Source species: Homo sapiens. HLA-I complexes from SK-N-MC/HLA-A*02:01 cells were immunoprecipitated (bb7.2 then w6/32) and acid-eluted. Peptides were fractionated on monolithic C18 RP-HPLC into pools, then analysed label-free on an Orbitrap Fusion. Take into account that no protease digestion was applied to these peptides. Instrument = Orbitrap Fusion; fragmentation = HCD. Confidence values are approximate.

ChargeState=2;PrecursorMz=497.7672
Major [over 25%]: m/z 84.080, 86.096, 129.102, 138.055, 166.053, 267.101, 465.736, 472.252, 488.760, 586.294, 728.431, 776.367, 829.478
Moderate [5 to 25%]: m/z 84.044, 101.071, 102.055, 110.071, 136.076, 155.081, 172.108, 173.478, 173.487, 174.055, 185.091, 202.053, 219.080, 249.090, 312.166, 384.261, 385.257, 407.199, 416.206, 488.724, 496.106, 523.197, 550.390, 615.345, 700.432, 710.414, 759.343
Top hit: KLAASGSITM(+15.99)
Conf.: 0.90
Modifications: oxidation on M10; Calculated monoisotopic mass: 993.5165 Da; Share of listed intensity explained: 42%; Backbone bonds with an ion: 4 of 9; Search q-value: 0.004; Measured neutral mass: 993.520 Da; Order not fixed by the main ion series: K1-A4, S5-S7
Marked peaks:
y_1+	166.05
imm. K-NH3	84.08
y_2+	267.10
b_9+	829.48
b_8+	728.43
imm. L/I	86.10
parent-H2O++	488.76
b_7+	615.35
b_4+	384.26
b_8-H2O+	710.41
a_8+	700.43
y_2-H2O+	249.09
y_1-CH4SO+	102.06